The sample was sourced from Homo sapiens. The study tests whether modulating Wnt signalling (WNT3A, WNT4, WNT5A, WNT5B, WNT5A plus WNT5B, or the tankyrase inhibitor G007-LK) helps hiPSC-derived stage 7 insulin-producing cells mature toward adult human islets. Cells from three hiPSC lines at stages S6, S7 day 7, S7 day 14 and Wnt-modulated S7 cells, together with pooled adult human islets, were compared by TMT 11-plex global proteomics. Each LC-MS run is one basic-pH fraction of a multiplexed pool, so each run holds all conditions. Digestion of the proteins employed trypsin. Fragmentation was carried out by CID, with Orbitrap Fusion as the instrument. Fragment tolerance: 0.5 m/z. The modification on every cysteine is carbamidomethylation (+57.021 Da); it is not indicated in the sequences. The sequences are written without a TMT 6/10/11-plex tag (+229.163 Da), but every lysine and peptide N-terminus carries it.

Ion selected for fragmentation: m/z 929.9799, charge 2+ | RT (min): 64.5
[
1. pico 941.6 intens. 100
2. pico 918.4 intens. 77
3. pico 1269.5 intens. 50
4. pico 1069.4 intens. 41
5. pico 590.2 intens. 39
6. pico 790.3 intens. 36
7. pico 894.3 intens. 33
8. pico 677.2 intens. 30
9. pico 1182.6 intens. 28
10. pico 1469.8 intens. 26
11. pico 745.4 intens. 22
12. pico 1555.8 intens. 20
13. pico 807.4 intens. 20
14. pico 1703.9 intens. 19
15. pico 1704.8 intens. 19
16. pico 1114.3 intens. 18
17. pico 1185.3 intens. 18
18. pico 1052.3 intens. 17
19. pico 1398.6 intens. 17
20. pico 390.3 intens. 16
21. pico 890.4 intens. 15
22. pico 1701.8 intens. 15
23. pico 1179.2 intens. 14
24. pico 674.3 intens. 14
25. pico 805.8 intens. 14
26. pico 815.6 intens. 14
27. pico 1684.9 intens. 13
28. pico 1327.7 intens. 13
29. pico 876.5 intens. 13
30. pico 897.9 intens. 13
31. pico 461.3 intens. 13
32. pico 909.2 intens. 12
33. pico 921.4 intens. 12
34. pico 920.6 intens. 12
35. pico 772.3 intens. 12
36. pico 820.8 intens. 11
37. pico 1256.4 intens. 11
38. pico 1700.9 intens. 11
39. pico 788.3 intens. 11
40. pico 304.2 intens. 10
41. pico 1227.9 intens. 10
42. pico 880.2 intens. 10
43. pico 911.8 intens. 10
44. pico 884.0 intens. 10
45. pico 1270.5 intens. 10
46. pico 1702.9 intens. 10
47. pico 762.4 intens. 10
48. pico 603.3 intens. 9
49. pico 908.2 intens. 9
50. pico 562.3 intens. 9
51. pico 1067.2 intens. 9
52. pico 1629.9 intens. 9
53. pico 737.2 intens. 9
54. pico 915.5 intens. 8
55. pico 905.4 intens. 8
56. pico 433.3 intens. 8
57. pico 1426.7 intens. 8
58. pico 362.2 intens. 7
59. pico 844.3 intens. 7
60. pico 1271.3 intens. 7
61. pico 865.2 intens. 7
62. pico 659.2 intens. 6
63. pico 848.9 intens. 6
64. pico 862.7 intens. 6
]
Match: CAESLQPVAAAVEER
How sure: confident, 99%
PTMs: only the fixed ones
Molecular formula: C75[13C]4H132N21[15N]O27S
Precursor error: -0.3 ppm
Matched intensity: 61%
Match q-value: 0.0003
From protein: Biorientation of chromosomes in cell division protein 1-like 1 (BOD1L1, Q8NFC6)
Residues: 2164-2178
Species: Homo sapiens
Stretches of unproven order: none
Peak assignments: 941.6 [y9]; 918.4 [b6]; 1269.5 [y12]; 1069.4 [y10]; 590.2 [b3]; 790.3 [b5]; 677.2 [b4]; 1182.6 [y11]; 1469.8 [y14]; 745.4 [y7]; 1555.8 [b13]; 1114.3 [b8]; 1398.6 [y13]; 390.3 [b1]; 890.4 [a6]; 674.3 [y6]; 1684.9 [b14]; 1327.7 [b11]; 461.3 [b2]; 772.3 [b5-H2O]; 304.2 [y2]; 1270.5 [y12 M+1]; 762.4 [a5]; 603.3 [y5]; 562.3 [a3]; 1426.7 [b12]; 362.2 [a1]; 844.3 [y8]; 659.2 [b4-H2O]